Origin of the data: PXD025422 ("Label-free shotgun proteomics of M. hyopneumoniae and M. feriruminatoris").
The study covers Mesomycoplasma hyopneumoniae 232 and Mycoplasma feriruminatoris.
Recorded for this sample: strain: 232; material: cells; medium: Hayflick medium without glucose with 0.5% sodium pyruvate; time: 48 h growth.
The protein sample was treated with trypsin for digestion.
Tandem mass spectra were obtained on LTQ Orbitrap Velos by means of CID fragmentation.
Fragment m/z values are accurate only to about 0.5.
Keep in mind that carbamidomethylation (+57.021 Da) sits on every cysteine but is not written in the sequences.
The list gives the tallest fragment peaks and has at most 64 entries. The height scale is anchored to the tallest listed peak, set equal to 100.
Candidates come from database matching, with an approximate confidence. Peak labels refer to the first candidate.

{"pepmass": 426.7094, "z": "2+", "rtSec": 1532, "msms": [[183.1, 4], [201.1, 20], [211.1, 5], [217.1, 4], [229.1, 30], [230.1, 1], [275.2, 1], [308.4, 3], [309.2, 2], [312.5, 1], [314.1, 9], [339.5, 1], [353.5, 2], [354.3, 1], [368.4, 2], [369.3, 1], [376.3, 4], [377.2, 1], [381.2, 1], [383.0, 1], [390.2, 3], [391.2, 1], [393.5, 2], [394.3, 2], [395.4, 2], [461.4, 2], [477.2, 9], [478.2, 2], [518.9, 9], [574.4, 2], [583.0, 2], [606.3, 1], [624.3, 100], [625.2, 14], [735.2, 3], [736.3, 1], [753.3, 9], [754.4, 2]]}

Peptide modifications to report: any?
No, none.

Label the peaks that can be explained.
y(3) +NEK 390.2, y(4) +S 477.2, y(5) +F 624.3, y(6) +E 753.3, b(2) +VE 229.1, b(3) +F 376.3, y(6)-H2O 735.2, b(2)-H2O 211.1, a(2) 201.1, b(3) isotope 377.2, y(4) isotope 478.2, y(5) isotope 625.2, y(6) isotope 754.4

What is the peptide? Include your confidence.
VEFSNEK
Reliability: 98%
Runners-up: n/a